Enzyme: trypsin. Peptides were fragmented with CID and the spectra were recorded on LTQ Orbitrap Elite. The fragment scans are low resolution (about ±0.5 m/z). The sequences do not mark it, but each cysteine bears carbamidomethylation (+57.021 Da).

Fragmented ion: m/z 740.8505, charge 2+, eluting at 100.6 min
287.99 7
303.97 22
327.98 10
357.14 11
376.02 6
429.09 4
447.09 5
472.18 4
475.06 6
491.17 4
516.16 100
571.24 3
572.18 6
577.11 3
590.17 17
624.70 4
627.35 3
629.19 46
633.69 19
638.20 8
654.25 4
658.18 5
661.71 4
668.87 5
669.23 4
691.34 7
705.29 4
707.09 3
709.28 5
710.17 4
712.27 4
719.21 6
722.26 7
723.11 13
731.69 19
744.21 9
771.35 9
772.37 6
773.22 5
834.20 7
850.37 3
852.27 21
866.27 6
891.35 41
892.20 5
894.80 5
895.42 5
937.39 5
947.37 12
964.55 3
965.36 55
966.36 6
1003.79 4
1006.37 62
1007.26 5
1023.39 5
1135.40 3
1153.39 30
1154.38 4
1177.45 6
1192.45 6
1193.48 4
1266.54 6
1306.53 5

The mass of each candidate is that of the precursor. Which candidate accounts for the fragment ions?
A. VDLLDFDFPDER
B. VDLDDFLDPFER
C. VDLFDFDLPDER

C, that is, VDLFDFDLPDER. Matching b and y ions: 11 for A, 10 for B and 18 for C.

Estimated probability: 0.99
Fragment assignments: 303.97 is y2; 327.98 is b3; 447.09 is a4; 475.06 is b4; 516.16 is y4; 572.18 is b5-H2O; 577.11 is y9^2; 590.17 is b5; 629.19 is y5; 633.69 is y10^2; 691.34 is y11^2; 709.28 is a6; 719.21 is b6-H2O; 731.69 is precursor-H2O^2; 744.21 is y6; 834.20 is b7-H2O; 852.27 is b7; 891.35 is y7; 892.20 is y7 13C; 937.39 is a8; 947.37 is b8-H2O; 965.36 is b8; 966.36 is b8 13C; 1006.37 is y8; 1007.26 is y8 13C; 1135.40 is y9-H2O; 1153.39 is y9; 1154.38 is y9 13C; 1177.45 is b10; 1266.54 is y10; 1306.53 is b11